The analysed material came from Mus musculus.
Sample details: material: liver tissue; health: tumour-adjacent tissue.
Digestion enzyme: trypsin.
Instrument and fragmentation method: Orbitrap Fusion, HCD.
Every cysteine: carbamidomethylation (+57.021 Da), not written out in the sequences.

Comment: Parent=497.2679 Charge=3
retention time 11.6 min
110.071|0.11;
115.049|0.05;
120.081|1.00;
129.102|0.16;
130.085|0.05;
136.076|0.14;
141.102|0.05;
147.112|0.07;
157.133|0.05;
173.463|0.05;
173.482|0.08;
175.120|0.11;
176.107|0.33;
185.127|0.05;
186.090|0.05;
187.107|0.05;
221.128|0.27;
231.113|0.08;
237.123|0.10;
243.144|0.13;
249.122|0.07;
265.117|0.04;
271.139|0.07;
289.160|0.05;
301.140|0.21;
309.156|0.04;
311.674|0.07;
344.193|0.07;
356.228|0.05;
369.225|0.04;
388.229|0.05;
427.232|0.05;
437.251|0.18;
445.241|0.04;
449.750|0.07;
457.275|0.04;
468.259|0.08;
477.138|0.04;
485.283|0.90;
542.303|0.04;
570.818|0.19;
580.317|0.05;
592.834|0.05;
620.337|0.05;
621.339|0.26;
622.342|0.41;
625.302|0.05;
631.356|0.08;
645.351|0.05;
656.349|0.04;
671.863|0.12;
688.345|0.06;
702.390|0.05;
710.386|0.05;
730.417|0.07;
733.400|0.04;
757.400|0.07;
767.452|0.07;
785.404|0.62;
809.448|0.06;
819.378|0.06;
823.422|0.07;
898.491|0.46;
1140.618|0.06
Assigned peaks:
mz,ion
175.120,y1 +R
388.229,y3 +NV
485.283,y4 +P
243.144,y4++
622.342,y5 +H
311.674,y5++
785.404,y6 +Y
898.491,y7 +I
449.750,y7++
1140.618,y8 +K[GG]
570.818,y8++
621.339,y9++ +T
671.863,y10++ +T
249.122,b2 +FT
468.259,y4-NH3
231.113,b2-H2O
344.193,b5-H2O++
221.128,a2
356.228,int(K[GG]I)
427.232,int(TTK[GG]-H2O)
445.241,int(TTK[GG])
457.275,int(TK[GG]I)
620.337,int(TK[GG]IY)
656.349,int(K[GG]IYH)
110.071,imm(H)
120.081,imm(F)
136.076,imm(Y)
Suggested sequence: FTTK[GG]IYHPNVR
Match probability: 0.99
Other candidates: none
Modifications: a diglycine remnant of ubiquitin on K4 | Molecular formula: C68H104N20O18 | Error: -1.3 ppm | Protein: Ubiquitin/ISG15-conjugating enzyme E2 L6 (Ube2l6, Q9QZU9) | Species: Mus musculus | Precursor neutral mass: 1488.782 Da | Stretches of unproven order: N9-V10